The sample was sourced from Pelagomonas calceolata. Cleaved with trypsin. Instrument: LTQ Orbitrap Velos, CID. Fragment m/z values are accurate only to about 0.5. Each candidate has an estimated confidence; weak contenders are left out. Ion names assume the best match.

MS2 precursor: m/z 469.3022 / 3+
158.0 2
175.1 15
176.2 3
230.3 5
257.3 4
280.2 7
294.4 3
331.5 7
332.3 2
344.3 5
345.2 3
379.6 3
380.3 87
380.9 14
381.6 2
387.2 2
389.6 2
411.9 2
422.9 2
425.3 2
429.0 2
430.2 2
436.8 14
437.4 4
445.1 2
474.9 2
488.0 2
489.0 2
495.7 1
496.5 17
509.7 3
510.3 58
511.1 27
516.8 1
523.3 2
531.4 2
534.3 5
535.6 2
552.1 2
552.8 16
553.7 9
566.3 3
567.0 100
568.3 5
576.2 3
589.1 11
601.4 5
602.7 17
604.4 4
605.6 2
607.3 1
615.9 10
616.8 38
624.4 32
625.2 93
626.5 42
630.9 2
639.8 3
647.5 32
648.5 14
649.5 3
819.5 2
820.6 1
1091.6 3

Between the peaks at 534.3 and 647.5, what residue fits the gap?
A residue mass of 113.1, that of leucine or isoleucine (L/I), matches the observed gap of 113.2.

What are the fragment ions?
y1 175.1
y4 534.3
y5 647.5
y6(2+) 381.6
y7 819.5
b1(2+) 294.4
b3(2+) 380.3
b4(2+) 436.8
b5(2+) 510.3
b6(2+) 567.0
b7(2+) 616.8
y1-NH3 158.0
y5 iso1 648.5
y7 iso1 820.6

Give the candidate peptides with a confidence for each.
  [+229.1629]-K[+229.1629]GDLFLVR - 99%

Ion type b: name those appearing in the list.
b1, b3, b4, b5, b6 and b7.

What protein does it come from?
Cell division cycle protein 48 (PECAL_2P16270, A0A8J2WV58), residues 139 to 146.

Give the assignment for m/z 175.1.
It is y1 at m/z 175.1: the last residue (R), charge 1+.